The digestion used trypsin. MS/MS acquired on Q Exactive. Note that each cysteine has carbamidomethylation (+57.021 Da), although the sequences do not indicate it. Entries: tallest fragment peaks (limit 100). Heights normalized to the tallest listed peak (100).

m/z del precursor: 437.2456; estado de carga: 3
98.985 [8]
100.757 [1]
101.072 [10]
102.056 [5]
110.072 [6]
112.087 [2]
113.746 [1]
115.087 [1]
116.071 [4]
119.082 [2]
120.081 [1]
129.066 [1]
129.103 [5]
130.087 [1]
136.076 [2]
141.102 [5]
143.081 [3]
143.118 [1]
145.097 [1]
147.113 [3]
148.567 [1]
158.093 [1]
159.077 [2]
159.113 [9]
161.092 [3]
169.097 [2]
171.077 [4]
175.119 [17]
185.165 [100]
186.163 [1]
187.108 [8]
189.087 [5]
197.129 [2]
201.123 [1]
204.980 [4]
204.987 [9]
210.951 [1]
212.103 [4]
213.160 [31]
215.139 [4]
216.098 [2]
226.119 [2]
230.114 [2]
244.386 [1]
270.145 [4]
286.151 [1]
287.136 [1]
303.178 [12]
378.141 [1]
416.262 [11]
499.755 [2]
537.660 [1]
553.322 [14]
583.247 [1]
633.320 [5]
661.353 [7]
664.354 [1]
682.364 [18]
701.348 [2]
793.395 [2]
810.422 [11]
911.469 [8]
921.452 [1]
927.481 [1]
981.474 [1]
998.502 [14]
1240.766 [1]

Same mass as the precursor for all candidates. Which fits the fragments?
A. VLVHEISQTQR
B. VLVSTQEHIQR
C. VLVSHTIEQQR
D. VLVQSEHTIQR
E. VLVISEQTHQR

Answer: B (VLVSTQEHIQR). Matched b and y ions per candidate: 5 for A, 10 for B, 6 for C, 6 for D and 5 for E.

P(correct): 99%
Assigned peaks: imm. Q 101.072, imm. E 102.056, imm. H 110.072, imm. R-NH3 112.087, y1-NH3 158.093, internal VS-CO 159.113, internal ST-CO 161.092, internal VS-H2O 169.097, internal ST-H2O 171.077, y1 175.119, a2 185.165, internal VS 187.108, internal ST 189.087, internal TQ-H2O 212.103, b2 213.160, internal TQ 230.114, y2-NH3 286.151, y2 303.178, y3 416.262, y8 2+ 499.755, y4 553.322, y5-H2O 664.354, y5 682.364, y6-NH3 793.395, y6 810.422, y7 911.469, y8-NH3 981.474, y8 998.502